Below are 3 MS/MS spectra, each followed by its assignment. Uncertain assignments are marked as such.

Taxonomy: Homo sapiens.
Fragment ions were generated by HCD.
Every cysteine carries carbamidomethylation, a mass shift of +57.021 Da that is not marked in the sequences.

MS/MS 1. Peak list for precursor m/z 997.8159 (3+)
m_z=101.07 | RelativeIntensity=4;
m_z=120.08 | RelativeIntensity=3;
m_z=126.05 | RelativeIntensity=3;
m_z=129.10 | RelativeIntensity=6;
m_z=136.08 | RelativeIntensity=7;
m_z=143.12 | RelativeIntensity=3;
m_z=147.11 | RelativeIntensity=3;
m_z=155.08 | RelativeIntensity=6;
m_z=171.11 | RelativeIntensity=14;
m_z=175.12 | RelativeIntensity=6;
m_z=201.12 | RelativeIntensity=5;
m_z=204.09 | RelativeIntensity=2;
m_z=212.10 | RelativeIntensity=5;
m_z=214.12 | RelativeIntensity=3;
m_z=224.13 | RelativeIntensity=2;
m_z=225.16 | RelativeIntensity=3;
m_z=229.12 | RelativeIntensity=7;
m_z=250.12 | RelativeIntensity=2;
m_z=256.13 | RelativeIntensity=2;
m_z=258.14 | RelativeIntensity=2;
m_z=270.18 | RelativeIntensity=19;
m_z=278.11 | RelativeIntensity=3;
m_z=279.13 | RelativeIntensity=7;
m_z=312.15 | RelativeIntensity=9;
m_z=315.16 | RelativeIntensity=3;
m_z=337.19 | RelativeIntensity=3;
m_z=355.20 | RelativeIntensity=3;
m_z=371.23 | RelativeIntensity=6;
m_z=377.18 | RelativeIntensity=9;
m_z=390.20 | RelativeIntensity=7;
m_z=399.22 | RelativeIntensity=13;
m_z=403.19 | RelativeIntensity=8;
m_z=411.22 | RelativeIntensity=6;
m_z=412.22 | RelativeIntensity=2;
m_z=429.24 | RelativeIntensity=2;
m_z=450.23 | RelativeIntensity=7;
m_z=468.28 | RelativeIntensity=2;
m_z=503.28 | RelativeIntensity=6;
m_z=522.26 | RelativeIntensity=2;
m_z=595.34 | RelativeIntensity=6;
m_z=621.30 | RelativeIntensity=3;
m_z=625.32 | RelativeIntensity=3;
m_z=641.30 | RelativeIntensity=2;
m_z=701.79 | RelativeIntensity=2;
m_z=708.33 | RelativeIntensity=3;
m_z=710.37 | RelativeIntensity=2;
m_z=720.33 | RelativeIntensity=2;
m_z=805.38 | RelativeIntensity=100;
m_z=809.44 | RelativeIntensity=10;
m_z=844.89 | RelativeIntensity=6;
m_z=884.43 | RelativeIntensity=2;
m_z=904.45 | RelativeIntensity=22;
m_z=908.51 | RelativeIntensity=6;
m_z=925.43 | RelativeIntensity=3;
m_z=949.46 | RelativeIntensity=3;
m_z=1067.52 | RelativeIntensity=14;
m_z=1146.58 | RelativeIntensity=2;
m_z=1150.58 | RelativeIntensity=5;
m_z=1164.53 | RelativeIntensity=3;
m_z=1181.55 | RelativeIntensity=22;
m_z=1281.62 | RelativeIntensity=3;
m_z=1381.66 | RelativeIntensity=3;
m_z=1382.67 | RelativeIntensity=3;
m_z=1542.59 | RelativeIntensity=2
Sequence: GLVEPVDVVDNADGTQTVNYVPSREGPY isolated at M+1 - likely, 75%; or GLVEPVDVVDN[+0.9840]ADGTQTVNYVPSREGPY - unlikely, 10%; or GLVEPVDVVDNADGTQ[+0.9840]TVNYVPSREGPY - unlikely, 5%
Labelled peaks, taking the likeliest candidate:
m_z=101.07 | RelativeIntensity=4 | label=immonium Q;
m_z=120.08 | RelativeIntensity=3 | label=unassigned;
m_z=126.05 | RelativeIntensity=3 | label=unassigned;
m_z=129.10 | RelativeIntensity=6 | label=unassigned;
m_z=136.08 | RelativeIntensity=7 | label=immonium Y;
m_z=143.12 | RelativeIntensity=3 | label=a2;
m_z=147.11 | RelativeIntensity=3 | label=unassigned;
m_z=155.08 | RelativeIntensity=6 | label=int GP;
m_z=171.11 | RelativeIntensity=14 | label=b2;
m_z=175.12 | RelativeIntensity=6 | label=unassigned;
m_z=201.12 | RelativeIntensity=5 | label=int TV;
m_z=204.09 | RelativeIntensity=2 | label=unassigned;
m_z=212.10 | RelativeIntensity=5 | label=unassigned;
m_z=214.12 | RelativeIntensity=3 | label=int VN;
m_z=224.13 | RelativeIntensity=2 | label=unassigned;
m_z=225.16 | RelativeIntensity=3 | label=unassigned;
m_z=229.12 | RelativeIntensity=7 | label=int VE;
m_z=250.12 | RelativeIntensity=2 | label=int NY-28;
m_z=256.13 | RelativeIntensity=2 | label=unassigned;
m_z=258.14 | RelativeIntensity=2 | label=unassigned;
m_z=270.18 | RelativeIntensity=19 | label=b3;
m_z=278.11 | RelativeIntensity=3 | label=int NY;
m_z=279.13 | RelativeIntensity=7 | label=y2;
m_z=312.15 | RelativeIntensity=9 | label=int PVD;
m_z=315.16 | RelativeIntensity=3 | label=int TVN;
m_z=337.19 | RelativeIntensity=3 | label=unassigned;
m_z=355.20 | RelativeIntensity=3 | label=unassigned;
m_z=371.23 | RelativeIntensity=6 | label=a4;
m_z=377.18 | RelativeIntensity=9 | label=int VNY;
m_z=390.20 | RelativeIntensity=7 | label=unassigned;
m_z=399.22 | RelativeIntensity=13 | label=b4;
m_z=403.19 | RelativeIntensity=8 | label=y7^2;
m_z=411.22 | RelativeIntensity=6 | label=int PVDV;
m_z=412.22 | RelativeIntensity=2 | label=unassigned;
m_z=429.24 | RelativeIntensity=2 | label=unassigned;
m_z=450.23 | RelativeIntensity=7 | label=unassigned;
m_z=468.28 | RelativeIntensity=2 | label=unassigned;
m_z=503.28 | RelativeIntensity=6 | label=unassigned;
m_z=522.26 | RelativeIntensity=2 | label=unassigned;
m_z=595.34 | RelativeIntensity=6 | label=b6;
m_z=621.30 | RelativeIntensity=3 | label=y5;
m_z=625.32 | RelativeIntensity=3 | label=int PVDVVD;
m_z=641.30 | RelativeIntensity=2 | label=unassigned;
m_z=701.79 | RelativeIntensity=2 | label=unassigned;
m_z=708.33 | RelativeIntensity=3 | label=y6;
m_z=710.37 | RelativeIntensity=2 | label=b7;
m_z=720.33 | RelativeIntensity=2 | label=unassigned;
m_z=805.38 | RelativeIntensity=100 | label=y7;
m_z=809.44 | RelativeIntensity=10 | label=b8;
m_z=844.89 | RelativeIntensity=6 | label=unassigned;
m_z=884.43 | RelativeIntensity=2 | label=unassigned;
m_z=904.45 | RelativeIntensity=22 | label=y8;
m_z=908.51 | RelativeIntensity=6 | label=b9;
m_z=925.43 | RelativeIntensity=3 | label=unassigned;
m_z=949.46 | RelativeIntensity=3 | label=unassigned;
m_z=1067.52 | RelativeIntensity=14 | label=y9;
m_z=1146.58 | RelativeIntensity=2 | label=unassigned;
m_z=1150.58 | RelativeIntensity=5 | label=unassigned;
m_z=1164.53 | RelativeIntensity=3 | label=y10-17;
m_z=1181.55 | RelativeIntensity=22 | label=y10;
m_z=1281.62 | RelativeIntensity=3 | label=unassigned;
m_z=1381.66 | RelativeIntensity=3 | label=y12;
m_z=1382.67 | RelativeIntensity=3 | label=y12 13C;
m_z=1542.59 | RelativeIntensity=2 | label=unassigned

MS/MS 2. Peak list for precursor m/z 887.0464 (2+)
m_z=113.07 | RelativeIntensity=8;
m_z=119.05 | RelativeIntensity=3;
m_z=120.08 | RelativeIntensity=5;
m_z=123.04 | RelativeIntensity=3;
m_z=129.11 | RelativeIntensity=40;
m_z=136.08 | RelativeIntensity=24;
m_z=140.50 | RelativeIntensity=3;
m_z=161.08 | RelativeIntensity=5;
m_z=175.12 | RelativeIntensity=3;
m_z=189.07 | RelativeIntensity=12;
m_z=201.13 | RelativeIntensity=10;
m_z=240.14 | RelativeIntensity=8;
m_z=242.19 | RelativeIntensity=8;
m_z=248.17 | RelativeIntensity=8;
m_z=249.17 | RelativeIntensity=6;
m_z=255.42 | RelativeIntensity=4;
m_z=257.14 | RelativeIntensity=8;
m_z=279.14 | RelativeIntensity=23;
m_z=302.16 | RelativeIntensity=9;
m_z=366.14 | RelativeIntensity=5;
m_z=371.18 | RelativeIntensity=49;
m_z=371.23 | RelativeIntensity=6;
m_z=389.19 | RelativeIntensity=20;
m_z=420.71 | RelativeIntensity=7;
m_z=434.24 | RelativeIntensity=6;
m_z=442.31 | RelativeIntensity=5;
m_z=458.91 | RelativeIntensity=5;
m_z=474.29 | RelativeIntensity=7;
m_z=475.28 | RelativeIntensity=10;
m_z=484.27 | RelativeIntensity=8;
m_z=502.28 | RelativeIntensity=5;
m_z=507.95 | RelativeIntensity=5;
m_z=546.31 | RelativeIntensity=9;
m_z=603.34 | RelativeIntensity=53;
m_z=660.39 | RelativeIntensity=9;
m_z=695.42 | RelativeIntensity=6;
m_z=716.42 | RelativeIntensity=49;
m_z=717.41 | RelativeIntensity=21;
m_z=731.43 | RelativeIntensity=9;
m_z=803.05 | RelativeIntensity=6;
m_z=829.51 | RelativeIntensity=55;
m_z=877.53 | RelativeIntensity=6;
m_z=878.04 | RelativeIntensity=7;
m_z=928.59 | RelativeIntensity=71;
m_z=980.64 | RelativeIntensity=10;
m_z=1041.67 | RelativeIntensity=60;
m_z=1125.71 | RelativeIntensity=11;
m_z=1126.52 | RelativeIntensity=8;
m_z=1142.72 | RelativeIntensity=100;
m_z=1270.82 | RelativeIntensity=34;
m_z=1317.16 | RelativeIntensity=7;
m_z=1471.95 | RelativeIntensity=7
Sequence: AFKRKTLVLIGASGVGR - possible, 60%
Labelled peaks:
m_z=113.07 | RelativeIntensity=8 | label=unassigned;
m_z=119.05 | RelativeIntensity=3 | label=unassigned;
m_z=120.08 | RelativeIntensity=5 | label=immonium F;
m_z=123.04 | RelativeIntensity=3 | label=unassigned;
m_z=129.11 | RelativeIntensity=40 | label=unassigned;
m_z=136.08 | RelativeIntensity=24 | label=unassigned;
m_z=140.50 | RelativeIntensity=3 | label=unassigned;
m_z=161.08 | RelativeIntensity=5 | label=unassigned;
m_z=175.12 | RelativeIntensity=3 | label=unassigned;
m_z=189.07 | RelativeIntensity=12 | label=unassigned;
m_z=201.13 | RelativeIntensity=10 | label=unassigned;
m_z=240.14 | RelativeIntensity=8 | label=unassigned;
m_z=242.19 | RelativeIntensity=8 | label=unassigned;
m_z=248.17 | RelativeIntensity=8 | label=unassigned;
m_z=249.17 | RelativeIntensity=6 | label=unassigned;
m_z=255.42 | RelativeIntensity=4 | label=unassigned;
m_z=257.14 | RelativeIntensity=8 | label=unassigned;
m_z=279.14 | RelativeIntensity=23 | label=unassigned;
m_z=302.16 | RelativeIntensity=9 | label=unassigned;
m_z=366.14 | RelativeIntensity=5 | label=unassigned;
m_z=371.18 | RelativeIntensity=49 | label=unassigned;
m_z=371.23 | RelativeIntensity=6 | label=unassigned;
m_z=389.19 | RelativeIntensity=20 | label=unassigned;
m_z=420.71 | RelativeIntensity=7 | label=unassigned;
m_z=434.24 | RelativeIntensity=6 | label=unassigned;
m_z=442.31 | RelativeIntensity=5 | label=unassigned;
m_z=458.91 | RelativeIntensity=5 | label=unassigned;
m_z=474.29 | RelativeIntensity=7 | label=unassigned;
m_z=475.28 | RelativeIntensity=10 | label=unassigned;
m_z=484.27 | RelativeIntensity=8 | label=unassigned;
m_z=502.28 | RelativeIntensity=5 | label=unassigned;
m_z=507.95 | RelativeIntensity=5 | label=unassigned;
m_z=546.31 | RelativeIntensity=9 | label=y6;
m_z=603.34 | RelativeIntensity=53 | label=unassigned;
m_z=660.39 | RelativeIntensity=9 | label=unassigned;
m_z=695.42 | RelativeIntensity=6 | label=unassigned;
m_z=716.42 | RelativeIntensity=49 | label=unassigned;
m_z=717.41 | RelativeIntensity=21 | label=unassigned;
m_z=731.43 | RelativeIntensity=9 | label=unassigned;
m_z=803.05 | RelativeIntensity=6 | label=unassigned;
m_z=829.51 | RelativeIntensity=55 | label=unassigned;
m_z=877.53 | RelativeIntensity=6 | label=unassigned;
m_z=878.04 | RelativeIntensity=7 | label=p-18^2;
m_z=928.59 | RelativeIntensity=71 | label=unassigned;
m_z=980.64 | RelativeIntensity=10 | label=unassigned;
m_z=1041.67 | RelativeIntensity=60 | label=unassigned;
m_z=1125.71 | RelativeIntensity=11 | label=unassigned;
m_z=1126.52 | RelativeIntensity=8 | label=unassigned;
m_z=1142.72 | RelativeIntensity=100 | label=unassigned;
m_z=1270.82 | RelativeIntensity=34 | label=unassigned;
m_z=1317.16 | RelativeIntensity=7 | label=unassigned;
m_z=1471.95 | RelativeIntensity=7 | label=unassigned

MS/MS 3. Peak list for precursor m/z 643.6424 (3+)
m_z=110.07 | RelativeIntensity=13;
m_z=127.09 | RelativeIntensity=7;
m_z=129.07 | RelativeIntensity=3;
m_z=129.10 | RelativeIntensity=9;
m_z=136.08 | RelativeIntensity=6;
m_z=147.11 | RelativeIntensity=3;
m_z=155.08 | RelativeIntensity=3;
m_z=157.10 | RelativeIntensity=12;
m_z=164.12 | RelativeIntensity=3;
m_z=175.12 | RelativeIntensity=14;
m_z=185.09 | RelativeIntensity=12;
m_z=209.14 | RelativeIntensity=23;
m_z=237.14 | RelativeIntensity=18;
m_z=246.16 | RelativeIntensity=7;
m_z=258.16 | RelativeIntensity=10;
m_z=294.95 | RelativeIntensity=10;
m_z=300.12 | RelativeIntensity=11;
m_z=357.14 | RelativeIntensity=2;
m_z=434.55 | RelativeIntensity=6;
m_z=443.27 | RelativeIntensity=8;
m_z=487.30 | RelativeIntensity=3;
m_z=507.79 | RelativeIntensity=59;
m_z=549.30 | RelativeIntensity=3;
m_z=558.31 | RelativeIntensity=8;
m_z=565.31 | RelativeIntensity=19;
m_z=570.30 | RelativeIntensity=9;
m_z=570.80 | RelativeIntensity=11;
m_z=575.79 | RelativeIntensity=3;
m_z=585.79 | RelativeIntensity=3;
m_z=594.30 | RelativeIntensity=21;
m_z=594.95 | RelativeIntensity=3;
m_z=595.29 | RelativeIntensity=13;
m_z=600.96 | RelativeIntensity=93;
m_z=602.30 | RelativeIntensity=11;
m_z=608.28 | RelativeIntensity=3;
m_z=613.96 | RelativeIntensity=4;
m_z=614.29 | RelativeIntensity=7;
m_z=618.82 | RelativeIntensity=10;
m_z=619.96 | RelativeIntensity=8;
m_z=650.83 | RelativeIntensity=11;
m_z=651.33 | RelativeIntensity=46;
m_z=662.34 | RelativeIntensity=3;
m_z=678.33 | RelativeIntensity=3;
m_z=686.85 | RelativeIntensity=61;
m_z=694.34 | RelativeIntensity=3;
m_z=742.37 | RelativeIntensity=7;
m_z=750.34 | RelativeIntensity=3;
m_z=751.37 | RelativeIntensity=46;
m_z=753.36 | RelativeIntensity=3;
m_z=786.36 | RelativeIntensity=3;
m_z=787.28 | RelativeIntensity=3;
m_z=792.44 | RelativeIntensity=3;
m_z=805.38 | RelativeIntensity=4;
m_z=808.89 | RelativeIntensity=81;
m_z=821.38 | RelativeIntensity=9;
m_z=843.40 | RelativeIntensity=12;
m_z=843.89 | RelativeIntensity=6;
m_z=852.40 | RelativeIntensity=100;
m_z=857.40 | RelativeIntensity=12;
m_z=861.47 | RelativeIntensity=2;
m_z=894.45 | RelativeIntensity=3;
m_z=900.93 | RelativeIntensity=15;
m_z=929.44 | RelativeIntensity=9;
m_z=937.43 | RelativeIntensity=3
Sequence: AGPSDEAGDDERELALQR - confident, 99%
Chemical formula: C77H125N25O33 | Precursor error: +9.4 ppm
Labelled peaks:
m_z=110.07 | RelativeIntensity=13 | label=unassigned;
m_z=127.09 | RelativeIntensity=7 | label=int GP-28;
m_z=129.07 | RelativeIntensity=3 | label=b2;
m_z=129.10 | RelativeIntensity=9 | label=unassigned;
m_z=136.08 | RelativeIntensity=6 | label=unassigned;
m_z=147.11 | RelativeIntensity=3 | label=unassigned;
m_z=155.08 | RelativeIntensity=3 | label=int GP;
m_z=157.10 | RelativeIntensity=12 | label=int PS-28;
m_z=164.12 | RelativeIntensity=3 | label=unassigned;
m_z=175.12 | RelativeIntensity=14 | label=y1;
m_z=185.09 | RelativeIntensity=12 | label=int PS;
m_z=209.14 | RelativeIntensity=23 | label=unassigned;
m_z=237.14 | RelativeIntensity=18 | label=unassigned;
m_z=246.16 | RelativeIntensity=7 | label=unassigned;
m_z=258.16 | RelativeIntensity=10 | label=unassigned;
m_z=294.95 | RelativeIntensity=10 | label=unassigned;
m_z=300.12 | RelativeIntensity=11 | label=int PSD;
m_z=357.14 | RelativeIntensity=2 | label=int GPSD;
m_z=434.55 | RelativeIntensity=6 | label=unassigned;
m_z=443.27 | RelativeIntensity=8 | label=y7^2;
m_z=487.30 | RelativeIntensity=3 | label=y4;
m_z=507.79 | RelativeIntensity=59 | label=y8^2;
m_z=549.30 | RelativeIntensity=3 | label=unassigned;
m_z=558.31 | RelativeIntensity=8 | label=unassigned;
m_z=565.31 | RelativeIntensity=19 | label=y9^2;
m_z=570.30 | RelativeIntensity=9 | label=unassigned;
m_z=570.80 | RelativeIntensity=11 | label=unassigned;
m_z=575.79 | RelativeIntensity=3 | label=unassigned;
m_z=585.79 | RelativeIntensity=3 | label=unassigned;
m_z=594.30 | RelativeIntensity=21 | label=unassigned;
m_z=594.95 | RelativeIntensity=3 | label=unassigned;
m_z=595.29 | RelativeIntensity=13 | label=unassigned;
m_z=600.96 | RelativeIntensity=93 | label=y16^3;
m_z=602.30 | RelativeIntensity=11 | label=unassigned;
m_z=608.28 | RelativeIntensity=3 | label=unassigned;
m_z=613.96 | RelativeIntensity=4 | label=unassigned;
m_z=614.29 | RelativeIntensity=7 | label=unassigned;
m_z=618.82 | RelativeIntensity=10 | label=unassigned;
m_z=619.96 | RelativeIntensity=8 | label=y17^3;
m_z=650.83 | RelativeIntensity=11 | label=unassigned;
m_z=651.33 | RelativeIntensity=46 | label=y11^2;
m_z=662.34 | RelativeIntensity=3 | label=unassigned;
m_z=678.33 | RelativeIntensity=3 | label=unassigned;
m_z=686.85 | RelativeIntensity=61 | label=y12^2;
m_z=694.34 | RelativeIntensity=3 | label=unassigned;
m_z=742.37 | RelativeIntensity=7 | label=y13-18^2;
m_z=750.34 | RelativeIntensity=3 | label=unassigned;
m_z=751.37 | RelativeIntensity=46 | label=y13^2;
m_z=753.36 | RelativeIntensity=3 | label=unassigned;
m_z=786.36 | RelativeIntensity=3 | label=unassigned;
m_z=787.28 | RelativeIntensity=3 | label=unassigned;
m_z=792.44 | RelativeIntensity=3 | label=unassigned;
m_z=805.38 | RelativeIntensity=4 | label=unassigned;
m_z=808.89 | RelativeIntensity=81 | label=y14^2;
m_z=821.38 | RelativeIntensity=9 | label=unassigned;
m_z=843.40 | RelativeIntensity=12 | label=y15-18^2;
m_z=843.89 | RelativeIntensity=6 | label=y15-17^2;
m_z=852.40 | RelativeIntensity=100 | label=y15^2;
m_z=857.40 | RelativeIntensity=12 | label=unassigned;
m_z=861.47 | RelativeIntensity=2 | label=unassigned;
m_z=894.45 | RelativeIntensity=3 | label=unassigned;
m_z=900.93 | RelativeIntensity=15 | label=y16^2;
m_z=929.44 | RelativeIntensity=9 | label=y17^2;
m_z=937.43 | RelativeIntensity=3 | label=unassigned